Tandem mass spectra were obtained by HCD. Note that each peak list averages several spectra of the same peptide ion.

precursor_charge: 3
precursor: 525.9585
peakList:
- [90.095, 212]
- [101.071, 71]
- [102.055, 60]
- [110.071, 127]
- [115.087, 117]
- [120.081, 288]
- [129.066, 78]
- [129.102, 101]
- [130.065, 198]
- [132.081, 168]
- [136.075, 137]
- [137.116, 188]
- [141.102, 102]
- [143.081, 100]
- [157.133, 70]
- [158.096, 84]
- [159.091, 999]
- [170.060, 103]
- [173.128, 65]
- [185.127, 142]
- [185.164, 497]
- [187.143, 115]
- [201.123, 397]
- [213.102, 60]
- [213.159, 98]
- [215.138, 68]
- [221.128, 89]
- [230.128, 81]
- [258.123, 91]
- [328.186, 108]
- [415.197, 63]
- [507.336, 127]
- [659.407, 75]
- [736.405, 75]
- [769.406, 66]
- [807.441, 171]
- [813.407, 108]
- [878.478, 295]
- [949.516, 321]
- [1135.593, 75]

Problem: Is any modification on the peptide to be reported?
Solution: Reportable modification: yes; a heavy SILAC label on R11 and a heavy SILAC label on K14.

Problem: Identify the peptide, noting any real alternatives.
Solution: VIDIWAAANDR[+10.0083]VSK[+8.0142]
Confidence in the match: 99%

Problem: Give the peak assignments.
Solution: int. AA-CO (115.087); y1-H2O (137.116); int. AA (143.081); imm. W (159.091); a2 (185.164); b2 (213.159); int. WA-CO (230.128); int. WA (258.123); b3 (328.186); int. DIW (415.197); y4 (507.336); y6 (736.405); y7 (807.441); y8 (878.478); y9 (949.516); y10 (1135.593)